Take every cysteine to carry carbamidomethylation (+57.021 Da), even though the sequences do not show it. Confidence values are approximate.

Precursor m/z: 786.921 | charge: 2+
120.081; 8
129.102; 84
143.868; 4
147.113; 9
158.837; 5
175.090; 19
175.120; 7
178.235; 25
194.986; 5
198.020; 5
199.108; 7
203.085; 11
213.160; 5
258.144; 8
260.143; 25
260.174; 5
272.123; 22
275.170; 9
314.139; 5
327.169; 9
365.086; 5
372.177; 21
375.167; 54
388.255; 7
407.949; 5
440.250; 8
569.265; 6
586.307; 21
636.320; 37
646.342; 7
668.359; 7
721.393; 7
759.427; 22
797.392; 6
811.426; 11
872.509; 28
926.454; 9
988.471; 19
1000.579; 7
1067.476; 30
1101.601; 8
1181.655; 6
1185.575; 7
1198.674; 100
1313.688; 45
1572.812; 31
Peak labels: {"147.113": "y1 +K", "275.170": "y2 +Q", "388.255": "y3 +L", "646.342": "y5 +EE", "759.427": "y6 +L", "872.509": "y7 +I", "1000.579": "y8 +Q", "1101.601": "y9 +T", "1198.674": "y10 +P", "1313.688": "y11 +D", "721.393": "y12²⁺ +K", "260.143": "b2 +MK", "375.167": "b3 +D", "1185.575": "b10", "129.102": "y1-H2O", "258.144": "y2-NH3", "1181.655": "y10-NH3", "797.392": "b7-NH3", "199.108": "internal PT", "327.169": "internal PTQ", "372.177": "internal LEE", "440.250": "internal PTQI"}
Putative peptide: MKDPTQILEELQK (prob. 0.99)
Modifications: none
Formula: C68H117N17O23S
Explained intensity: 61%
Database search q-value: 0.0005
Stretches of unproven order: none

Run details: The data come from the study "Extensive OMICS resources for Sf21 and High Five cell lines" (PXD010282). Species in the dataset: Spodoptera frugiperda and Trichoplusia ni. Proteolytic enzyme: trypsin. Fragment peaks have been charge-reduced to 1+ wherever their charge could be determined.